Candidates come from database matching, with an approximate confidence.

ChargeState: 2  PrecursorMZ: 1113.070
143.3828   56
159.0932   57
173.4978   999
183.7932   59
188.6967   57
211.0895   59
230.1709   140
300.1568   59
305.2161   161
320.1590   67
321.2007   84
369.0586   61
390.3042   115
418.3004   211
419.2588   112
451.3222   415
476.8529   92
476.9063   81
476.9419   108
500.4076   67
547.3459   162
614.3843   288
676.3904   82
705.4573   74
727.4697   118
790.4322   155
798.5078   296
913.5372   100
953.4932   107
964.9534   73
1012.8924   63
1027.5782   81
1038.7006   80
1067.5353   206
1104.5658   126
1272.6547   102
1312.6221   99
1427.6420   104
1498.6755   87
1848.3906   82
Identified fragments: 300.1568 = DAL internal, 305.2161 = whole tag, 390.3042 = a1, 418.3004 = b1, 451.3222 = y1, 547.3459 = b2, 614.3843 = y2, 676.3904 = b3, 727.4697 = y3, 790.4322 = b4, 798.5078 = y4, 913.5372 = y5, 953.4932 = b5, 1027.5782 = y6, 1067.5353 = b6, 1104.5658 = precursor-17(2+), 1272.6547 = y8, 1312.6221 = b8, 1427.6420 = b9, 1498.6755 = b10
Possible peptides:
#1 [+304.2071]-LEENYNMNDALYK[+304.2071] | secure, 99%
Modified residues: a TMTpro tag on the N-terminus and a TMTpro tag on K13
Elemental formula: C86[13C]14H155N19[15N]4O31S
Explained intensity: 55%
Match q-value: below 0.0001
Order taken from the database: none

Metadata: The sample derives from Mus musculus. The protease used was trypsin. The peptide ions were fragmented by HCD; the mass spectrometer was Orbitrap Fusion.